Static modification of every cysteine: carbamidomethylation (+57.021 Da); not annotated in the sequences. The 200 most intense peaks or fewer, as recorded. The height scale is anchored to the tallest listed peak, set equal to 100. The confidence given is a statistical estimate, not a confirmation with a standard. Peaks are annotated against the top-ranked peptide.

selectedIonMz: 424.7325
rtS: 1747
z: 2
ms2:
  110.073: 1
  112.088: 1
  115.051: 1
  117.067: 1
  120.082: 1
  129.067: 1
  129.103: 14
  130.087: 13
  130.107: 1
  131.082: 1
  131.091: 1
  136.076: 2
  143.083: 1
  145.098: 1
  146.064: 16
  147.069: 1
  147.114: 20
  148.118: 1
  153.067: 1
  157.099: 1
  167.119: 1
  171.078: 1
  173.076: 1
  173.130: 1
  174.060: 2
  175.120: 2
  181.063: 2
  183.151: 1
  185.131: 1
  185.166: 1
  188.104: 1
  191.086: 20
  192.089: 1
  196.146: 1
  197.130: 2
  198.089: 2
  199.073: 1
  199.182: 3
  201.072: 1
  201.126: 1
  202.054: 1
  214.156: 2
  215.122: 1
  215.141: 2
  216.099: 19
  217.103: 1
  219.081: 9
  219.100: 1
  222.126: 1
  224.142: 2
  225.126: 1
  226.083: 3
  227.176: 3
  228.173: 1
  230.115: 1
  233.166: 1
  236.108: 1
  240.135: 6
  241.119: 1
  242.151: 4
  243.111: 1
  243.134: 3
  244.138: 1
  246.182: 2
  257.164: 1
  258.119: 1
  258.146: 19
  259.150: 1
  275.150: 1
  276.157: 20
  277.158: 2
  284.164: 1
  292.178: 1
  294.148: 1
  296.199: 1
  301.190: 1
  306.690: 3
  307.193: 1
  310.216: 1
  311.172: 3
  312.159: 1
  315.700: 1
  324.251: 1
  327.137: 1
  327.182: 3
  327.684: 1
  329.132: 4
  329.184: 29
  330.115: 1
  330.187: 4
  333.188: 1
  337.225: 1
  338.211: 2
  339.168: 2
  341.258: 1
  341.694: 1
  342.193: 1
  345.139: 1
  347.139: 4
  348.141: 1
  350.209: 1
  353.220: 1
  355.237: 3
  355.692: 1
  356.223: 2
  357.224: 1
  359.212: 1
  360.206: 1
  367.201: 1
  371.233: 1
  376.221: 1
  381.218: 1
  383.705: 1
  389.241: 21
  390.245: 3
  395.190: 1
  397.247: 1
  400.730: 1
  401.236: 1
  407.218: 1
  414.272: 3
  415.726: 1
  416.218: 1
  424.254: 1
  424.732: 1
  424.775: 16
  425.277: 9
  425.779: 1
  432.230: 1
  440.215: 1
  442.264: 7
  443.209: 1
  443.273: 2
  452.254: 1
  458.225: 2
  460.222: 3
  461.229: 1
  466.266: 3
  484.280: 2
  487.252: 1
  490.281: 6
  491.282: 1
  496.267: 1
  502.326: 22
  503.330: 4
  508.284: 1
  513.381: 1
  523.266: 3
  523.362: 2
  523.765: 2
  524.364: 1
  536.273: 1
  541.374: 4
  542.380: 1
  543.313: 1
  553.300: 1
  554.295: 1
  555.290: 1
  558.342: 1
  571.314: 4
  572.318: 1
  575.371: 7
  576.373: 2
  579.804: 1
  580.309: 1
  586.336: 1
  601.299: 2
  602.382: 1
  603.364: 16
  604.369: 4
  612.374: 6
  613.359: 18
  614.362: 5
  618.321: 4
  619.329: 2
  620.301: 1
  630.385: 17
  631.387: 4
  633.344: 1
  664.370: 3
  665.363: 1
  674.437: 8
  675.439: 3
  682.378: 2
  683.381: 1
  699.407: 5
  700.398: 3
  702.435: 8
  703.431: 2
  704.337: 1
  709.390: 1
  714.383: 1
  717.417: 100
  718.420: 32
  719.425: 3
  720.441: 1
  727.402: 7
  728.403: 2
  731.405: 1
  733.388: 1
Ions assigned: y(1) +K = 147.114 | y(2) +E = 276.157 | y(3) +I = 389.241 | y(4) +L = 502.326 | y(5) +Q = 630.385 | y(5)^2 = 315.700 | y(6) +S = 717.417 | y(6)^2 = 359.212 | b(2) +MS = 219.081 | b(3) +Q = 347.139 | b(4) +L = 460.222 | y(1)-18 = 129.103 | y(1)-17 = 130.087 | y(2)-18 = 258.146 | y(3)-18 = 371.233 | y(5)-18 = 612.374 | y(5)-17 = 613.359 | y(5)-18^2 = 306.690 | y(6)-18 = 699.407 | y(6)-17 = 700.398 | y(6)-18^2 = 350.209 | b(2)-18 = 201.072 | b(3)-18 = 329.132 | b(3)-17 = 330.115 | a(2) = 191.086 | a(4) = 432.230 | prec-18^2 = 415.726 | prec-17^2 = 416.218 | prec^2 = 424.732 | internal SQ-28 = 188.104 | internal SQ-18 = 198.089 | internal LI-28 = 199.182 | internal QL-28 = 214.156 | internal IE-28 = 215.141 | internal SQ = 216.099 | internal IE-18 = 225.126 | internal LI = 227.176 | internal QL = 242.151 | internal IE = 243.134 | internal SQL-18 = 311.172 | internal SQL = 329.184 | internal QLI = 355.237 | internal SQLI = 442.264 | internal QLIE = 484.280 | y(1)-18 M+1 = 130.107 | y(1)-17 M+1 = 131.091 | y(1) M+1 = 148.118 | a(2) M+1 = 192.089 | internal SQ M+1 = 217.103 | internal IE M+1 = 244.138 | y(2)-18 M+1 = 259.150 | y(2) M+1 = 277.158 | y(5)-18^2 M+1 = 307.193 | internal SQL M+1 = 330.187 | b(3) M+1 = 348.141 | y(3) M+1 = 390.245 | b(4) M+1 = 461.229 | y(4) M+1 = 503.330 | y(5)-17 M+1 = 614.362 | y(5) M+1 = 631.387 | y(6) M+1 = 718.420 | y(6) M+2 = 719.425
Call: MSQLIEK
Chance of being right: 99%
Modified residues: none
Molecular formula: C36H65N9O12S
Theoretical neutral mass: 847.4473 Da
Precursor mass error: +3.7 ppm
Bond coverage: 6 of 6
From protein: DDB1- and CUL4-associated factor 1 (DCAF1, Q9Y4B6)
Position in protein: 38-44
Organism: Homo sapiens
Neutral mass: 847.450 Da
Residues the ladder does not order: none

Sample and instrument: The sample was taken from Homo sapiens. Protease for the digest: trypsin. Note that fragmentation was by HCD.